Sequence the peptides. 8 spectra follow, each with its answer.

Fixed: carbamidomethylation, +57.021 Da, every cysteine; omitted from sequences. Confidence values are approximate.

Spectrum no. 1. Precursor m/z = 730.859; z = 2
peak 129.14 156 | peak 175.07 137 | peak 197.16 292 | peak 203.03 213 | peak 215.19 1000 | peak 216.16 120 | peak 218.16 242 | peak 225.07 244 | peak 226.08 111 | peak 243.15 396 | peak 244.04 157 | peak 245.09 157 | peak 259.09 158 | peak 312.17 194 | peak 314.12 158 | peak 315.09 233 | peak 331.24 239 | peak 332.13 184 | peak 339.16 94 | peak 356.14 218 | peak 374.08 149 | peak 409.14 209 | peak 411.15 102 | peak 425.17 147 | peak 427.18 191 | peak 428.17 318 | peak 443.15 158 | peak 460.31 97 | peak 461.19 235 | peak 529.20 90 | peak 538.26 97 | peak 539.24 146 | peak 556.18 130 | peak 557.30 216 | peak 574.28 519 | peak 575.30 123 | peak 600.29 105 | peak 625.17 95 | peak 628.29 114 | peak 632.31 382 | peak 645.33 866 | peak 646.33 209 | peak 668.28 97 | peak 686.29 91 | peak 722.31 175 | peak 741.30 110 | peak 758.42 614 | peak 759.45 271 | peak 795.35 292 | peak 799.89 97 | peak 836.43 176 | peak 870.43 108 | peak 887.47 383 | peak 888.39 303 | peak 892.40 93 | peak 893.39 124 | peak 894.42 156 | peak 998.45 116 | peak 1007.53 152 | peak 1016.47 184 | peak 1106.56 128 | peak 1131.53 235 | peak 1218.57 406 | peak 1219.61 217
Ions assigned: a2 (215.19), y6 (645.33), y7 (758.42), y5 (574.28), y11 (1218.57), b2 (243.15), y8 (887.47), y7 13C (759.45), b2-H2O (225.07), y2 (218.16), y3 (331.24), y10 (1131.53), y11 13C (1219.61), y5-NH3 or y10-H2O^2 (557.30), y6 13C (646.33), b3-H2O (312.17), b4-H2O (427.18), y9 (1016.47), y3-NH3 or y6-H2O^2 (314.12), y1-H2O (129.14), b5-H2O (556.18), y5 13C (575.30), y6-NH3 (628.29), y8-NH3 (870.43), y4 (460.31)
Shortlist: {"ELSDEEIANEIAK": 0.99}

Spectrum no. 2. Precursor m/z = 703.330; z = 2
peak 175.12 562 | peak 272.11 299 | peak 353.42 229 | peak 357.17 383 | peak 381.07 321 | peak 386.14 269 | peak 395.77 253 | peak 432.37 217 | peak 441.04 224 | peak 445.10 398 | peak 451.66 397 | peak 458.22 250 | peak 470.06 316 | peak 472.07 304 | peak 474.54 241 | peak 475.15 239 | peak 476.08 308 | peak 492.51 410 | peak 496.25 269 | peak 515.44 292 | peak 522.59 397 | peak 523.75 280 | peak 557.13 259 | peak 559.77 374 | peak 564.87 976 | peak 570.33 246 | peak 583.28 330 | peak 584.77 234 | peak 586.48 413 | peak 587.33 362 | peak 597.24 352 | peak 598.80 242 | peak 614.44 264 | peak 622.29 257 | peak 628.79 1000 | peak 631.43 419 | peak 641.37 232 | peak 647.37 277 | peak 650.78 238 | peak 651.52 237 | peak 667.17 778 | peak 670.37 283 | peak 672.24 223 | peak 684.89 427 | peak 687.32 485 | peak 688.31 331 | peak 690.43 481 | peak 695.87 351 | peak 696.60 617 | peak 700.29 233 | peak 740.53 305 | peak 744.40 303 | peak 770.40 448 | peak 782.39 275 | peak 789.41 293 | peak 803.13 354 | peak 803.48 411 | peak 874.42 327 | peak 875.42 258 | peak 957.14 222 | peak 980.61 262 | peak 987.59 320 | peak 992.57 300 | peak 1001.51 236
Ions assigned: y1 (175.12), y6 (803.48), y7 (874.42), y8 (987.59), b3 (272.11), a8 (789.41), y5-H2O (670.37), y3-NH3 (458.22), y3 (475.15), b7-H2O (700.29)
Shortlist: {"GDVM[+15.9949]LADVNHYR": 0.90}

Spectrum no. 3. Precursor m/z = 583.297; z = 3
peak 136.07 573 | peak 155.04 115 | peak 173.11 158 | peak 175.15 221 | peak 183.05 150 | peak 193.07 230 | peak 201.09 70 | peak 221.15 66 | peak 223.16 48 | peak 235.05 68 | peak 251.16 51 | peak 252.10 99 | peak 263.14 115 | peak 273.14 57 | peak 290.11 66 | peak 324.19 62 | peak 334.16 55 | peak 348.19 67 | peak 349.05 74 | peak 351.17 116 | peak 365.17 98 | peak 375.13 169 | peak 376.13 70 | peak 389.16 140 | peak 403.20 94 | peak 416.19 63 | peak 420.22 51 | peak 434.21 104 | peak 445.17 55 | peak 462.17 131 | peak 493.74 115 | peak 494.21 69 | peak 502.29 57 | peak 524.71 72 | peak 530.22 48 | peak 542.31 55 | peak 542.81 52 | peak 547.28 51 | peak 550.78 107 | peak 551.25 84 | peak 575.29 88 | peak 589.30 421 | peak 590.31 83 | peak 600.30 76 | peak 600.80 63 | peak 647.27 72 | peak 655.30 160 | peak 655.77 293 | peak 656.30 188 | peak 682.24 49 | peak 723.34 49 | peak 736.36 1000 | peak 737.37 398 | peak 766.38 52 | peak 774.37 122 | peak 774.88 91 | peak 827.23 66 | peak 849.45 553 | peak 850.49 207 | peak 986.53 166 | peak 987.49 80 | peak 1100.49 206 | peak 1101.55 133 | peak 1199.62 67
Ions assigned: y6 (736.36), immonium Y (136.07), y7 (849.45), y5 (589.30), y6 13C (737.37), y1 (175.15), y7 13C (850.49), y9 (1100.49), y8 (986.53), y11-H2O^2 (655.30), a2 (173.11), b2-H2O (183.05), y3 (389.16), y9 13C (1101.55), y13^2 (774.37), y8^2 (493.74), y9^2 (550.78), y4^2 (252.10), b4-H2O (403.20), y5 13C (590.31), y8 13C (987.49), y10^2 (600.30), b2 (201.09), y10 (1199.62), y2 (290.11), y7-H2O^2 (416.19), y4 (502.29), y2-NH3 (273.14)
Shortlist: {"EAGYQVNHIFSLVDR": 0.99}

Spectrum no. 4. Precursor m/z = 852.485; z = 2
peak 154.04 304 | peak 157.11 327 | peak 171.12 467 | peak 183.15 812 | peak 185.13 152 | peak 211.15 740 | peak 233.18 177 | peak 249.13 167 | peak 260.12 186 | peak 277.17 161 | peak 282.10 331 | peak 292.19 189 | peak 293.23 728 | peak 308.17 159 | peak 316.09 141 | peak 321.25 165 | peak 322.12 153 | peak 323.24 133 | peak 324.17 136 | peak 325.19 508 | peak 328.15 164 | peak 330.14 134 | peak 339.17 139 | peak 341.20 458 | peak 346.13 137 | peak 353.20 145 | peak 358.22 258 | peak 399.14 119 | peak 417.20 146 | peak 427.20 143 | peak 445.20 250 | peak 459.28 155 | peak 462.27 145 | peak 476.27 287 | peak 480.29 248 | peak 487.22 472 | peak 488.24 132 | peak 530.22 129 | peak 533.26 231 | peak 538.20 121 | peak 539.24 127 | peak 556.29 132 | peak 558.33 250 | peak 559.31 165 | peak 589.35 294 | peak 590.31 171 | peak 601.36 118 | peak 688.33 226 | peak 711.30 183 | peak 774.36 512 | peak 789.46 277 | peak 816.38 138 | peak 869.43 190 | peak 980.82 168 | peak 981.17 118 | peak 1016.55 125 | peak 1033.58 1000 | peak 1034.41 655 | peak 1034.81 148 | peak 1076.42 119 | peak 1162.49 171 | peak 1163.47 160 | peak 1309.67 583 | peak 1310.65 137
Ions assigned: y9 (1033.58), y9 13C (1034.41), y11 (1309.67), b3 (282.10), a2 (157.11), y5 (589.35), y4 (476.27), y7 (789.46), y3-NH3 (358.22), y6 (688.33), y2 (260.12), y10 (1162.49), y4-NH3 (459.28), b2 (185.13), y11 13C (1310.65), b9 (1016.55)
Shortlist: {"IAPLFEPFTVLTDIK": 0.99}

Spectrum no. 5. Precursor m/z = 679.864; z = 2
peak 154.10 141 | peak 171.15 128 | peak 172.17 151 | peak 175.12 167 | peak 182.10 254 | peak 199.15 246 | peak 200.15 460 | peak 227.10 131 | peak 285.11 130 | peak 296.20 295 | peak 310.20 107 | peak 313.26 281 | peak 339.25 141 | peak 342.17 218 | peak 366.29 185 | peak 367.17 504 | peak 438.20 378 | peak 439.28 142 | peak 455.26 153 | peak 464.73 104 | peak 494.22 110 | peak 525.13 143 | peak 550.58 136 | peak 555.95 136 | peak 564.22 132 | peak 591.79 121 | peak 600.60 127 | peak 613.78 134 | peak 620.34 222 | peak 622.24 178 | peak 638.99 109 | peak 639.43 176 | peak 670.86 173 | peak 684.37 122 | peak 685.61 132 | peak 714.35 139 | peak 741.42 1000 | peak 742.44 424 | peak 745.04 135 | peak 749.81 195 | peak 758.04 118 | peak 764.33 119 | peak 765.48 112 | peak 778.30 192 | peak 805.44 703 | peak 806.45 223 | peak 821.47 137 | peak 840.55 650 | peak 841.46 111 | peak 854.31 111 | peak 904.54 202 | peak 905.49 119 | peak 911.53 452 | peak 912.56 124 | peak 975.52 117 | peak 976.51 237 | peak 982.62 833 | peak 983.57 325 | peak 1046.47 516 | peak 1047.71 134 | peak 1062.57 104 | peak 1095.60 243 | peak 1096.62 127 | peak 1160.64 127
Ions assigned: y7 (805.44), y10 (1046.47), b4-NH3 (367.17), b2 (200.15), b5-NH3 (438.20), b3-NH3 (296.20), b3 (313.26), b2-H2O (182.10), y7 13C (806.45), y5 (620.34), y8 (904.54), b4-H2O (366.29), parent-H2O^2 (670.86), y1 (175.12), b5 (455.26), a2 (172.17), b5-NH3 13C (439.28), y8 13C (905.49), y9 (975.52)
Shortlist: {"QAIAAVGQGQIM[+15.9949]R": 0.99}

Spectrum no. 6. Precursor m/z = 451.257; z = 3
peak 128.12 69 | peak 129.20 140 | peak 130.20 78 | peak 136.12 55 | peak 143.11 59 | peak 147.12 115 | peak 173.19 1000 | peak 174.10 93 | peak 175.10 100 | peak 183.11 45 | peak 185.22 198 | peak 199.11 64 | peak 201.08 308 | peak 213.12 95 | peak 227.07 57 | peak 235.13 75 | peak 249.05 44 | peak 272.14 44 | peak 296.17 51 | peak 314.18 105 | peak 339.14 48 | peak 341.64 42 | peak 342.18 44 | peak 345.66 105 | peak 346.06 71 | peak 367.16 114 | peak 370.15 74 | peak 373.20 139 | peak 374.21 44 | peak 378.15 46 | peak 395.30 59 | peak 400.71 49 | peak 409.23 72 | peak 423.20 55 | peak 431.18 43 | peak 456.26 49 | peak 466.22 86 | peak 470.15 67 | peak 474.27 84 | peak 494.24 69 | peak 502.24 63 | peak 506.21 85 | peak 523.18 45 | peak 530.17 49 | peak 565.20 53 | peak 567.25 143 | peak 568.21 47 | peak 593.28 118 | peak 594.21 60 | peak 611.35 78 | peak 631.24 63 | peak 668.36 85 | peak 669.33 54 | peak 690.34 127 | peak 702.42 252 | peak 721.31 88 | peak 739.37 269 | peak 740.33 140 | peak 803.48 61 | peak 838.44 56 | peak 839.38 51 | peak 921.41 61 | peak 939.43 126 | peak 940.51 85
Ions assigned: a2 (173.19), b2 (201.08), y7 (739.37), y1-H2O (129.20), y7 13C (740.33), y3 (373.20), y9 (939.43), y5-H2O (593.28), y1 (147.12), b3 (314.18), y6 (668.36), y9 13C (940.51), y4 (474.27), y5 (611.35), y7^2 (370.15), y9^2 (470.15), y5-H2O 13C (594.21), b4-H2O (395.30), y8 (838.44), b3-H2O (296.17), y4-H2O (456.26), b2-H2O (183.11), y3 13C (374.21)
Shortlist: {"SLLVTVAGHTPEK": 0.99}

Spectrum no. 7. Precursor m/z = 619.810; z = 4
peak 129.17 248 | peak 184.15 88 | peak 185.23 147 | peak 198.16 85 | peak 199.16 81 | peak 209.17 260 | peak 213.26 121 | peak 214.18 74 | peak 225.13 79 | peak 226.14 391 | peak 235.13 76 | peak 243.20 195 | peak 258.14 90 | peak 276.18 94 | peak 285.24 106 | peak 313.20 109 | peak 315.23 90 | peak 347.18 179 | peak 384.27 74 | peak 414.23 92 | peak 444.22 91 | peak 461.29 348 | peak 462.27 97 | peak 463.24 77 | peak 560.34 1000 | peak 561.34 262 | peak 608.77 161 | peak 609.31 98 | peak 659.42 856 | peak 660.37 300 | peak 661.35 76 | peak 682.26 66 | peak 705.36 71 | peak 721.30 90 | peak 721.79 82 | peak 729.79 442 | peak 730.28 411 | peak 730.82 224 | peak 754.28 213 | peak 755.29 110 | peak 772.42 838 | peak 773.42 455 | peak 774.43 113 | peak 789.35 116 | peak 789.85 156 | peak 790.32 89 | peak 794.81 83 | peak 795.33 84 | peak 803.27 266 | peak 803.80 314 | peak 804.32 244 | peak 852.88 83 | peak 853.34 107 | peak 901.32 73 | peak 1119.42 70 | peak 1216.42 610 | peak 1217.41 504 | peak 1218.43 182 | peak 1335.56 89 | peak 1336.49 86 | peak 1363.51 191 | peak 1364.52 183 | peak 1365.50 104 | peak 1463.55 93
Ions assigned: y5 (560.34), y6 (659.42), y7 (772.42), y7 13C (773.42), b13^2 (729.79), b2-NH3 (226.14), y4 (461.29), b14^2 (803.80), y6 13C (660.37), y5 13C (561.34), y1-H2O (129.17), b2 (243.20), y3 (347.18), b15^2 (853.34), y4 13C (462.27), y2 (276.18), y4-NH3 (444.22), y2-H2O (258.14), b13-NH3^2 or b13-H2O^2 (721.30), b2-H2O (225.13), b6 (705.36)
Shortlist: {"NKPTYTPHMDTGDFVIVVNAEK": 0.90}

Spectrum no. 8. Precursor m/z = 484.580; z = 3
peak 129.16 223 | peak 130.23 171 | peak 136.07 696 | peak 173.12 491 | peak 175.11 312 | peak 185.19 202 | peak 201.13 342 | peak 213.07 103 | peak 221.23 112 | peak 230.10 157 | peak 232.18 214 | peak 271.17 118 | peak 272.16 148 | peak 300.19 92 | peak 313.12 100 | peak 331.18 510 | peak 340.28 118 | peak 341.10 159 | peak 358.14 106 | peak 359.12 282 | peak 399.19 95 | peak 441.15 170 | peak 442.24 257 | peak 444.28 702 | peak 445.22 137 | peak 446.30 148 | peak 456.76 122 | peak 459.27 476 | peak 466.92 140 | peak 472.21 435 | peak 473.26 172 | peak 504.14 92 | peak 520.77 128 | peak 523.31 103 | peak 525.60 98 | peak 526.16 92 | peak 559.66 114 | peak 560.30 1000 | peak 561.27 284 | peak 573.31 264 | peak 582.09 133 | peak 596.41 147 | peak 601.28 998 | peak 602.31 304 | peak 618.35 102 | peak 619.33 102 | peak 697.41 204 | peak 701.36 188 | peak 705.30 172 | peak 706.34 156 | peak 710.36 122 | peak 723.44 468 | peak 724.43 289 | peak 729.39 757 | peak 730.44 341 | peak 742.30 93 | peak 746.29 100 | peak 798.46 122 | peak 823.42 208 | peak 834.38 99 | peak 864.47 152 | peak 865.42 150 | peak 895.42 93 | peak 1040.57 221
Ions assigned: y5 (560.30), b5 (601.28), b6 (729.39), a4 (444.28), immonium Y (136.07), y3 (331.18), y4 (459.27), y6 (723.44), b4 (472.21), b6 13C (730.44), y1 (175.11), b5 13C (602.31), y6 13C (724.43), b3 (359.12), a5 (573.31), y4-NH3 (442.24), a1 (129.16), y2 (232.18), b4 13C (473.26), b3-H2O (341.10), y4^2 (230.10), b2 (272.16), y7-NH3 (834.38)
Shortlist: {"RDSIEQYTQVGR": 0.99}

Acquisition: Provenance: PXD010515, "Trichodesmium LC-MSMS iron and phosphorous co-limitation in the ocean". In terms of species, the sample is from Trichodesmium erythraeum IMS101. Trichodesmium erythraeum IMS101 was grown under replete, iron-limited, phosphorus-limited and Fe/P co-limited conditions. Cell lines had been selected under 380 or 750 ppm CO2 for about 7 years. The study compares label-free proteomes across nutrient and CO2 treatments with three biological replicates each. Sample conditions: strain: IMS101. Protease used: trypsin. Acquisition was done on Orbitrap Fusion. Fragment m/z values are accurate only to about 0.5.